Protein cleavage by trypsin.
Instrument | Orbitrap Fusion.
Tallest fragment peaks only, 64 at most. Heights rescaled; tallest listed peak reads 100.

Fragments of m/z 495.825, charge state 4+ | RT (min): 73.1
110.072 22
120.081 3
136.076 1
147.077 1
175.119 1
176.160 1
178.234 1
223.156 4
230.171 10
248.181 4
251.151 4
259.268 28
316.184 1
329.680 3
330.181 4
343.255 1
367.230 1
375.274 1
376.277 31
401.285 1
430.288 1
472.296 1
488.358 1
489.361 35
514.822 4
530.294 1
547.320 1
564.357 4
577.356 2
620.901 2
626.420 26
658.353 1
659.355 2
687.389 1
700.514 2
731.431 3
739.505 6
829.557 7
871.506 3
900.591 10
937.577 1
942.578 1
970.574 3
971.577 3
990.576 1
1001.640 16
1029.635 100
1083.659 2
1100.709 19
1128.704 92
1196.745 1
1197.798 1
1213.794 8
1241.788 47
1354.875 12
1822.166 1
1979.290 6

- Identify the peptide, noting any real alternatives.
  (tmt)-IK(tmt)EAEVILHIK(tmt)
Probability: 0.99

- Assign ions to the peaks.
  110.07 -> imm(H) | 223.16 -> LH-CO internal | 230.17 -> tag ion | 251.15 -> LH internal | 343.26 -> b1 | 376.28 -> y1 | 489.36 -> y2 | 626.42 -> y3 | 687.39 -> K(tmt)EAE internal | 700.51 -> b2 | 739.51 -> y4 | 829.56 -> b3 | 900.59 -> b4 | 1001.64 -> a5 | 1029.64 -> b5 | 1100.71 -> a6 | 1128.70 -> b6 | 1213.79 -> a7 | 1241.79 -> b7 | 1354.88 -> b8

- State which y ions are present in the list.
  y1, y2, y3 and y4.

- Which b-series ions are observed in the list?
  b1, b2, b3, b4, b5, b6, b7 and b8.